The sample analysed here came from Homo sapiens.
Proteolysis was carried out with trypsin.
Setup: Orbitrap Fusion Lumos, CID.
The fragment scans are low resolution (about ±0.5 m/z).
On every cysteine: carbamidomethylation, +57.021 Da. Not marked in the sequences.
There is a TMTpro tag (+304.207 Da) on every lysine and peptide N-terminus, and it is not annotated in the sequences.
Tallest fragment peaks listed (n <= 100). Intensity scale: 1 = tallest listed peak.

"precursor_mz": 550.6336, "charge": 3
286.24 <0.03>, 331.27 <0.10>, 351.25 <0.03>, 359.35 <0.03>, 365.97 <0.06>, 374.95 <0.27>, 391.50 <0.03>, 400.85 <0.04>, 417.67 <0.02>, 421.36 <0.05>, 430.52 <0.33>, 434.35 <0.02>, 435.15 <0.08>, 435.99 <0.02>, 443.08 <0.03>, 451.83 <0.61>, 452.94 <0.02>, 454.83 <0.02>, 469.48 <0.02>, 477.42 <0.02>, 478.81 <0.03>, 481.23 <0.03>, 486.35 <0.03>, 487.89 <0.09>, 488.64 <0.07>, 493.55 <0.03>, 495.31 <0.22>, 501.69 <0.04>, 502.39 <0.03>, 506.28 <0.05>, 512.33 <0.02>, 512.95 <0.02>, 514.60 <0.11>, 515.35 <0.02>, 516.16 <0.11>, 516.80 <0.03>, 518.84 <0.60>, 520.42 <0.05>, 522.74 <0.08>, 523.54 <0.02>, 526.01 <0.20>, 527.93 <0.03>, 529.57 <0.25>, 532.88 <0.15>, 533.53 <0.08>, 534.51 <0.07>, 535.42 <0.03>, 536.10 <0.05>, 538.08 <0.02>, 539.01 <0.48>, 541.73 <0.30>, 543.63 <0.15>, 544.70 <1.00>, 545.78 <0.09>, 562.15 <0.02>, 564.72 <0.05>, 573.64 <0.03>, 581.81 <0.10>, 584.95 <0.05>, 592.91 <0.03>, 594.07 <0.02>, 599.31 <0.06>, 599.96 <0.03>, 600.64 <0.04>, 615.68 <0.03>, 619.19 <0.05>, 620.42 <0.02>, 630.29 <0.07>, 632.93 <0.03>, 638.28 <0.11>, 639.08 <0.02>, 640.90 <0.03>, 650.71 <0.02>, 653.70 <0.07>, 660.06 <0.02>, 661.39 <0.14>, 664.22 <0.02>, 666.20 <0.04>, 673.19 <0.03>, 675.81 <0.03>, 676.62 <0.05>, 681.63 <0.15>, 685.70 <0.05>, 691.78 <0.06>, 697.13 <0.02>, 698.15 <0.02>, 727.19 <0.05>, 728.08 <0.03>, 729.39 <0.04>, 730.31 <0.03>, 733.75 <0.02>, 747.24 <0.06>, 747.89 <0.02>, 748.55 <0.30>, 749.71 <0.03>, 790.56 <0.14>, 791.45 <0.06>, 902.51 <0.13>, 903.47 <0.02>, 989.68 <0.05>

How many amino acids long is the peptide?
The peptide is 12 residues long.

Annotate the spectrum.
374.95 y(3) | 619.19 y(5) | 902.51 y(8) | 451.83 y(8)^2 | 495.31 y(9)^2 | 661.39 b(3) | 331.27 b(3)^2 | 487.89 b(6)^2 | 516.16 b(7)^2 | 581.81 b(8)^2 | 638.28 b(9)^2 | 681.63 b(10)^2 | 544.70 precursor-H2O^3 | 903.47 y(8) isotope

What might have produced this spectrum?
EVQSPEGMISLR
Confidence: 99%

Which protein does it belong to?
Nucleolar protein 6 (NOL6, Q9H6R4), residues 808 to 819.

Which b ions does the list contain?
b3, b6, b7, b8, b9 and b10.

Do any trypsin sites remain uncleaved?
Missed cleavages: none.

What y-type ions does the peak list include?
y3, y5, y8 and y9.